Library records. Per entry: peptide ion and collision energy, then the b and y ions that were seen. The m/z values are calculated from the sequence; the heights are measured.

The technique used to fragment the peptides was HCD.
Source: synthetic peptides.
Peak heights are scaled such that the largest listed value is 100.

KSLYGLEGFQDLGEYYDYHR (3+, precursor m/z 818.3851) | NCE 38
175.1190 : 59 (y1)
216.1343 : 4 (b2)
238.1242 : 2 (y3++)
312.1779 : 21 (y2)
329.2183 : 7 (b3)
377.1694 : 2 (y5++)
458.7010 : 4 (y6++)
475.2412 : 100 (y3)
492.2816 : 9 (b4)
549.3031 : 12 (b5)
551.7331 : 2 (y8++)
590.2681 : 41 (y4)
662.3872 : 19 (b6)
753.3315 : 55 (y5)
791.4298 : 15 (b7)
848.4512 : 28 (b8)
916.3948 : 57 (y6)
995.5197 : 15 (b9)
1045.4374 : 17 (y7)
1102.4589 : 79 (y8)
1215.5430 : 19 (y9)
1238.6052 : 22 (b11)
1330.5698 : 13 (y10)
1458.6284 : 2 (y11)

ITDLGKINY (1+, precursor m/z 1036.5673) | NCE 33
215.1390 : 10 (b2)
296.1241 : 8 (y2)
330.1660 : 100 (b3)
409.2082 : 7 (y3)
443.2500 : 27 (b4)
500.2715 : 37 (b5)
537.3031 : 24 (y4)
594.3246 : 21 (y5)
628.3665 : 46 (b6)
707.4086 : 14 (y6)
741.4505 : 85 (b7)
822.4356 : 7 (y7)
855.4935 : 28 (b8)

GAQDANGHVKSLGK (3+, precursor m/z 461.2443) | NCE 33
129.0659 : 58 (b2)
147.1128 : 17 (y1)
204.1343 : 46 (y2)
257.1244 : 7 (b3)
266.6763 : 1 (y5++)
316.2105 : 2 (y6++)
317.2183 : 13 (y3)
372.1514 : 2 (b4)
384.7400 : 14 (y7++)
404.2504 : 36 (y4)
413.2507 : 25 (y8++)
470.2722 : 33 (y9++)
505.7907 : 49 (y10++)
532.3453 : 32 (y5)
563.3042 : 100 (y11++)
627.3335 : 21 (y12++)
631.4138 : 27 (y6)
768.4727 : 9 (y7)
825.4941 : 12 (y8)
939.5370 : 5 (y9)
1010.5742 : 3 (y10)
1125.6011 : 1 (y11)

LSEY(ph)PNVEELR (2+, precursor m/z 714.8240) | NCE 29
175.1190 : 5 (y1)
201.1234 : 5 (b2)
288.2030 : 7 (y2)
330.1660 : 5 (b3)
417.2456 : 7 (y3)
428.7298 : 12 (y7++)
546.2882 : 18 (y4)
550.2446 : 7 (y8++)
573.1956 : 17 (b4)
614.7659 : 7 (y9++)
645.3566 : 5 (y5)
658.2819 : 17 (y10++)
759.3995 : 5 (y6)
856.4523 : 100 (y7)
883.3597 : 1 (b7)
1099.4819 : 21 (y8)
1228.5245 : 4 (y9)
1315.5566 : 5 (y10)

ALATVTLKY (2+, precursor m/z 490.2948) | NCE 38
182.0812 : 14 (y1)
185.1284 : 100 (b2)
256.1656 : 12 (b3)
310.1761 : 79 (y2)
312.1918 : 2 (y5++)
357.2133 : 4 (b4)
423.2602 : 20 (y3)
524.3079 : 25 (y4)
623.3763 : 10 (y5)
724.4240 : 10 (y6)
795.4611 : 16 (y7)

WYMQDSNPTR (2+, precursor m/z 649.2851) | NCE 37
175.1190 : 24 (y1)
350.1499 : 20 (b2)
373.2194 : 19 (y3)
487.2623 : 5 (y4)
574.2944 : 69 (y5)
689.3213 : 31 (y6)
817.3799 : 35 (y7)
948.4203 : 100 (y8)
1111.4836 : 39 (y9)

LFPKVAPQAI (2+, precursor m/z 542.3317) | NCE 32
132.1019 : 31 (y1)
203.1390 : 33 (y2)
261.1598 : 41 (b2)
331.1976 : 3 (y3)
358.2125 : 1 (b3)
377.2365 : 2 (b7++)
412.2554 : 14 (y8++)
428.2504 : 51 (y4)
441.2658 : 2 (b8++)
476.7844 : 4 (b9++)
499.2875 : 12 (y5)
585.3759 : 5 (b5)
598.3559 : 1 (y6)
656.4130 : 17 (b6)
726.4509 : 4 (y7)
753.4658 : 1 (b7)
823.5036 : 100 (y8)
881.5244 : 14 (b8)
952.5615 : 7 (b9)
970.5720 : 2 (y9)

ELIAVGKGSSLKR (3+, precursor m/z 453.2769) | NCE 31
175.1190 : 11 (y1)
243.1339 : 16 (b2)
303.2139 : 2 (y2)
324.1954 : 2 (y6++)
356.2180 : 3 (b3)
388.2429 : 10 (y7++)
416.2980 : 2 (y3)
416.7536 : 70 (y8++)
466.2878 : 53 (y9++)
501.8064 : 100 (y10++)
503.3300 : 4 (y4)
558.3484 : 43 (y11++)
590.3621 : 4 (y5)
614.8904 : 3 (y12++)
647.3835 : 26 (y6)
775.4785 : 2 (y7)
832.4999 : 11 (y8)
931.5684 : 2 (y9)

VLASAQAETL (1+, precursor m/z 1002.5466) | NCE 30
213.1598 : 91 (b2)
233.1496 : 38 (y2)
284.1969 : 83 (b3)
371.2289 : 52 (b4)
442.2660 : 78 (b5)
561.2878 : 35 (y5)
570.3246 : 70 (b6)
641.3617 : 100 (b7)

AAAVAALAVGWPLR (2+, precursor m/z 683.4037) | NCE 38
143.0815 : 31 (b2)
175.1190 : 100 (y1)
214.1186 : 68 (b3)
313.1870 : 44 (b4)
384.2242 : 29 (b5)
385.2558 : 41 (y3)
455.2613 : 21 (b6)
568.3453 : 5 (b7)
571.3351 : 24 (y4)
628.3566 : 45 (y5)
639.3824 : 7 (b8)
727.4250 : 37 (y6)
798.4621 : 50 (y7)
911.5461 : 46 (y8)
982.5833 : 42 (y9)
1053.6204 : 56 (y10)